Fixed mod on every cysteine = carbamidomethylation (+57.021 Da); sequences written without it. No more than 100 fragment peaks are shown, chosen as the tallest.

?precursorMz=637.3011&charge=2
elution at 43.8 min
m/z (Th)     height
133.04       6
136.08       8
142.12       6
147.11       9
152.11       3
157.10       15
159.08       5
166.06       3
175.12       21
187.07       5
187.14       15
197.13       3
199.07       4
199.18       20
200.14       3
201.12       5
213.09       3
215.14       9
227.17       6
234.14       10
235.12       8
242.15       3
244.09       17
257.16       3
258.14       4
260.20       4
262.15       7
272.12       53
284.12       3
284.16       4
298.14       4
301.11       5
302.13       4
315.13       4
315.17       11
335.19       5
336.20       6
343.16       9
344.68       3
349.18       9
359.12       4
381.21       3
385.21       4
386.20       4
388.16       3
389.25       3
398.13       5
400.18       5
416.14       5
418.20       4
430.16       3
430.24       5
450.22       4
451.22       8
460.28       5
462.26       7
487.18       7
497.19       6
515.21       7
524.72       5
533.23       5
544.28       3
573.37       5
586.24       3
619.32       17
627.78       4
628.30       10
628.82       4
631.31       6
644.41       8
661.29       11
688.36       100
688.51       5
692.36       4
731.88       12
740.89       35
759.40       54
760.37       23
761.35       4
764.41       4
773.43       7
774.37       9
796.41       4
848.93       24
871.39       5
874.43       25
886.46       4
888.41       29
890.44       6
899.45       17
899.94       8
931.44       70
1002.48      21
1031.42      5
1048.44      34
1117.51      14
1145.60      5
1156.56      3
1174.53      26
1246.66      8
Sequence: VGDAGDAPELSSR (99%)
Modifications: none
Molecular formula: C51H84N16O22
Monoisotopic mass: 1272.5946 Da
Precursor error: -5.5 ppm
Annotated peaks: 688.36: y6; 931.44: y9; 759.40: y7; 272.12: b3; 1174.53: y12; 874.43: y8; 175.12: y1; 1002.48: y10; 244.09: int(GDA); 157.10: b2; 1117.51: y11; 315.17: a4; 628.30: parent-18(2+); 349.18: y3; 343.16: b4; 462.26: y4; 515.21: b6; 497.19: b6-18; 159.08: int(DA-28); 400.18: b5; 201.12: int(LS); 187.07: int(DA); 301.11: int(GDAG); 298.14: int(APE); 359.12: int(DAGD); 344.68: y6(2+); 586.24: b7
Probable second peptide in the scan: LTSEPHTEDKEALATIR (3+), giving 215.14: b2; 389.25: y3; 460.28: y4; 573.37: y5; 644.41: y6; 1246.66: y11

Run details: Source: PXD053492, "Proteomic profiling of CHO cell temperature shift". Organism(s): Cricetulus griseus. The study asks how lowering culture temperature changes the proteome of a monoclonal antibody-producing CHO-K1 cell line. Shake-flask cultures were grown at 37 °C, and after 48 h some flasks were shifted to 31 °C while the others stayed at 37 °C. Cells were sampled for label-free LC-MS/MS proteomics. Recorded for this sample: strain: CHO-K1 (monoclonal antibody producing); material: cells; medium: SFM-II; treatment: temperature shift to 31 °C. Proteolytic enzyme: trypsin. Mass spectrometer: Orbitrap Eclipse. Fragmentation method: HCD.